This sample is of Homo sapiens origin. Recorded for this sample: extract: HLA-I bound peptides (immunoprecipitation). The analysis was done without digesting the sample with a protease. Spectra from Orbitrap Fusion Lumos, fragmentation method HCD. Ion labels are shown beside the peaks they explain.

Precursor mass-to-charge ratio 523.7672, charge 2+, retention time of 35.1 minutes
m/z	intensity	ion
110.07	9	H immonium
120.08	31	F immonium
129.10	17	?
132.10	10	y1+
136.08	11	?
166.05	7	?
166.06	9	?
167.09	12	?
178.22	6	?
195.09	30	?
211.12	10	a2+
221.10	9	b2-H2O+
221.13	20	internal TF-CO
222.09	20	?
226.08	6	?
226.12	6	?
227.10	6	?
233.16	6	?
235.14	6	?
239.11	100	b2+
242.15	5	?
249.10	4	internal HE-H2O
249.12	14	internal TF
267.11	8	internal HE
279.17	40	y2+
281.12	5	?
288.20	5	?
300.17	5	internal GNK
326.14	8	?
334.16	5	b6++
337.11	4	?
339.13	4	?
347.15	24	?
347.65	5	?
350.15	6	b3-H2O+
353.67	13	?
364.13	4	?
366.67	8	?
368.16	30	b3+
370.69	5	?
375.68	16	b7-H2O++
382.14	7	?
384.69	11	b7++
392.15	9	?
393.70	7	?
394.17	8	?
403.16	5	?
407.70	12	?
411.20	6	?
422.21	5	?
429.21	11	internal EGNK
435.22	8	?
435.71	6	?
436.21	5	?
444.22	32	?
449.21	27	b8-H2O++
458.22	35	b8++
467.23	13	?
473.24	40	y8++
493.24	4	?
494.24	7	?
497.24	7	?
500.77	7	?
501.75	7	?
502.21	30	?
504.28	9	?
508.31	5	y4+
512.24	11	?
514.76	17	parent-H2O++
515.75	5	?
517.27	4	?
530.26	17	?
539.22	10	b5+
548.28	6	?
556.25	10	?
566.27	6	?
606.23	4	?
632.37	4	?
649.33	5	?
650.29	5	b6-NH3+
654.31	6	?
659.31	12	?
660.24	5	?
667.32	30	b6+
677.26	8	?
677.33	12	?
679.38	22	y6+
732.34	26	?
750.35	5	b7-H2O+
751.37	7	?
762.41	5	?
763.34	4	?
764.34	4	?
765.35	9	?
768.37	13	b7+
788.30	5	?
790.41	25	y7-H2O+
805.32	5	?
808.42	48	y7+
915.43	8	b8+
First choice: THEGNKTFI
Match probability: 0.99
Mods: none | Elemental formula: C46H71N13O15 | Theoretical neutral mass: 1045.5193 Da | Precursor mass error: +0.6 ppm | Bond coverage: 7 of 8 | Protein's organism: Homo sapiens | Observed mass: 1045.520 Da | Residues whose order the peaks leave open: G4-N5